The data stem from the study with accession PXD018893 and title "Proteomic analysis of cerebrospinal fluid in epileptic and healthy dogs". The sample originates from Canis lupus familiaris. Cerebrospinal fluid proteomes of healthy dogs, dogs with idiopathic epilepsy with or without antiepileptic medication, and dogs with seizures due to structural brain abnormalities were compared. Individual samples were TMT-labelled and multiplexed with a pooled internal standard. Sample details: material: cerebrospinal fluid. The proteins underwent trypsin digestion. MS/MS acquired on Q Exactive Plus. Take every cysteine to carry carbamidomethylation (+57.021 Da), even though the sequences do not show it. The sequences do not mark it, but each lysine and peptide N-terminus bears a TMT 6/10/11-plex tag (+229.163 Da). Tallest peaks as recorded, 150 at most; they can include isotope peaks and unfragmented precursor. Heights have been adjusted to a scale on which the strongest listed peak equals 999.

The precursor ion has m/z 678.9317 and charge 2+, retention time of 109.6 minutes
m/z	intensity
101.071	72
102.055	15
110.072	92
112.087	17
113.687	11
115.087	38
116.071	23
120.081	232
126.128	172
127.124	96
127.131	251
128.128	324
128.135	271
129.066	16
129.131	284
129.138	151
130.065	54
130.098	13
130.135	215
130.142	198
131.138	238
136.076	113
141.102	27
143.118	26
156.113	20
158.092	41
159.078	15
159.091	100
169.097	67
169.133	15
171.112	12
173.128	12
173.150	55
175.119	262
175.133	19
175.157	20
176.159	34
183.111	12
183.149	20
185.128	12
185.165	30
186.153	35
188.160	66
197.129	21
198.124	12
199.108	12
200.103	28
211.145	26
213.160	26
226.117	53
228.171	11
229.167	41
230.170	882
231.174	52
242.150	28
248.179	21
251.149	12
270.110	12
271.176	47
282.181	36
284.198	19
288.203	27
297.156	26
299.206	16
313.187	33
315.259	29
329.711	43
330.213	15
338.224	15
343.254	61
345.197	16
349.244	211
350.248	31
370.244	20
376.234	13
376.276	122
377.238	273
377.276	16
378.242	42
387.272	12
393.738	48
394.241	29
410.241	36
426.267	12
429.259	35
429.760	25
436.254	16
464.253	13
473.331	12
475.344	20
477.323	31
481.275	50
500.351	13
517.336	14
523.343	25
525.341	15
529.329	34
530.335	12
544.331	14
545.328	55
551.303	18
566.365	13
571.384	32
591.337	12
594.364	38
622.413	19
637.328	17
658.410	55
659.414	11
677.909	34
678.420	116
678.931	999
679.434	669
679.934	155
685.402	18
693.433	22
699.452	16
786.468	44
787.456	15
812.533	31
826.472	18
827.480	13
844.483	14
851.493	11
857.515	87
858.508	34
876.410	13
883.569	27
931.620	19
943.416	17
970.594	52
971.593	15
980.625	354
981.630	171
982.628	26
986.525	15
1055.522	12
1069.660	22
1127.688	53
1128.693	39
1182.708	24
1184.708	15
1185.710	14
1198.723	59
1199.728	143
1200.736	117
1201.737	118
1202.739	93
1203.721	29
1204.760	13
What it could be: {"FPALQALVLR": 0.99}
Chemical formula: C62[13C]4H110N15[15N]O14 | Theoretical neutral mass: 1355.8492 Da | Mass error: -0.3 ppm | Matched intensity: 70% | Bond coverage: 9 of 9 | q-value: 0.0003 | Protein: Monocyte differentiation antigen CD14 (CD14, A0A8C0RD82) | Neutral mass: 1355.849 Da | Order taken from the database: none
Assignments:
imm Q: 101.071
imm R-NH3: 112.087
imm F: 120.081
reporter ion: 126.128
reporter ion: 127.124
reporter ion: 127.131
reporter ion: 128.128
reporter ion: 128.135
reporter ion: 129.131
reporter ion: 129.138
reporter ion: 130.135
reporter ion: 130.142
reporter ion: 131.138
y1-NH3: 158.092
y1: 175.119
cleaved tag: 230.170
cleaved tag 13C: 231.174
y2-NH3: 271.176
internal PAL: 282.181
internal ALV: 284.198
y2: 288.203
internal ALQ: 313.187
a1: 349.244
a1 13C: 350.248
y3-NH3: 370.244
b1: 377.238
b1 13C: 378.242
y3: 387.272
internal PALQ: 410.241
internal LQAL: 426.267
internal PALQA: 481.275
y4: 500.351
a3: 517.336
b3: 545.328
y5: 571.384
internal PALQAL: 594.364
b4: 658.410
b4 13C: 659.414
parent 2+: 678.931
parent 2+ 13C: 679.434
parent 2+ 13C2: 679.934
y6: 699.452
b5: 786.468
y7: 812.533
b6: 857.515
y8: 883.569
b7: 970.594
b7 13C: 971.593
y9: 980.625
y9 13C: 981.630
y9 13C2: 982.628
b8: 1069.660